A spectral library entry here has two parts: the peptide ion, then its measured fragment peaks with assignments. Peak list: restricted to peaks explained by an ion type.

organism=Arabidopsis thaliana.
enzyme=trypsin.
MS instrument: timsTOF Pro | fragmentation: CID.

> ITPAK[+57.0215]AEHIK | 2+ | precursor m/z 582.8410
1164.68 | 175 <precursor+>
1051.59 | 257 <y_9+>
950.55 | 999 <y_8+>
853.50 | 226 <y_7+>
782.46 | 77 <y_6+>
768.44 | 15 <b_7+>
691.36 | 196 <int. PAK[+57.0215]AEH>
597.35 | 60 <y_5+>
573.84 | 34 <precursor-H2O++>
509.79 | 17 <b_9++>
453.26 | 14 <b_8++>
451.23 | 20 <int. AEHI>
444.74 | 19 <b_8-NH3++>
418.25 | 17 <y_7-H2O++>
386.20 | 27 <int. K[+57.0215]AE>
How sure: good